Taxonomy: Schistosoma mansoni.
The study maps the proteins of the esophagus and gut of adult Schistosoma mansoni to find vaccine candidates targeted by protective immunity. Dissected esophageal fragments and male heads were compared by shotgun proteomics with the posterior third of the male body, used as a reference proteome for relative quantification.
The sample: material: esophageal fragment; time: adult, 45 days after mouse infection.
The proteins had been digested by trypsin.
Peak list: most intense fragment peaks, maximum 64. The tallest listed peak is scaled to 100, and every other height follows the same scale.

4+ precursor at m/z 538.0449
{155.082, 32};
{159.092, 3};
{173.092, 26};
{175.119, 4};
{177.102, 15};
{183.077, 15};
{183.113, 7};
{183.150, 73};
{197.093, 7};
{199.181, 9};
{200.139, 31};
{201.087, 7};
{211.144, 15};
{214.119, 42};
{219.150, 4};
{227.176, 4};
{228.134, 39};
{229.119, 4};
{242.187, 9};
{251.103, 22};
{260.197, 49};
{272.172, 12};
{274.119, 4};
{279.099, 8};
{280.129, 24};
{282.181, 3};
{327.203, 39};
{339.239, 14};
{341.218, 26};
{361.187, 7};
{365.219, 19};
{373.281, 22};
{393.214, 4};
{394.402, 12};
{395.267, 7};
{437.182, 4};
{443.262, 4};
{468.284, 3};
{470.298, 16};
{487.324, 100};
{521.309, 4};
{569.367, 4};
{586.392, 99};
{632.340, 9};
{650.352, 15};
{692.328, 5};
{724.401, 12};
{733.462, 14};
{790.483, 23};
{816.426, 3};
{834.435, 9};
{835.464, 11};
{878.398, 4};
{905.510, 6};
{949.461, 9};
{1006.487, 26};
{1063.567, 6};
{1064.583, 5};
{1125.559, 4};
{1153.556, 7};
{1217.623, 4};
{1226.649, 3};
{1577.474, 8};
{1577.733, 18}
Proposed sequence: EAPIKEGKLDYDGFVNLIK
Reliability: 0.90
Alternative assignments: -
Elemental formula: C99H157N23O30; Calculated monoisotopic mass: 2148.1467 Da; Error: +1.8 ppm; Share of listed intensity explained: 74%; Cleavages seen: 8 of 18; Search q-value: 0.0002; Organism: Schistosoma mansoni; Order not shown by the fragments: E1-A2, P3-Y11, I18-K19
Ions assigned:
* 173.09 = a2
* 183.08 = b2-H2O
* 183.15 = int(PI-CO)
* 199.18 = int(LI-CO)
* 200.14 = int(NL-CO)
* 201.09 = b2
* 211.14 = int(PI)
* 214.12 = int(VN)
* 227.18 = int(LI)
* 228.13 = int(NL)
* 229.12 = int(LD)
* 242.19 = y2-H2O
* 251.10 = int(DY-CO)
* 260.20 = y2
* 279.10 = int(DY)
* 280.13 = b3-H2O
* 282.18 = int(API)
* 327.20 = int(VNL)
* 339.24 = int(PIK)
* 341.22 = int(NLI)
* 361.19 = int(FVN)
* 373.28 = y3
* 393.21 = b4-H2O
* 443.26 = int(KEGK)
* 468.28 = int(PIKE)
* 470.30 = y4-NH3
* 487.32 = y4
* 521.31 = b5-H2O
* 569.37 = y5-NH3
* 586.39 = y5
* 733.46 = y6
* 790.48 = y7
* 835.46 = b8-H2O
* 905.51 = y8
* 1226.65 = b11-H2O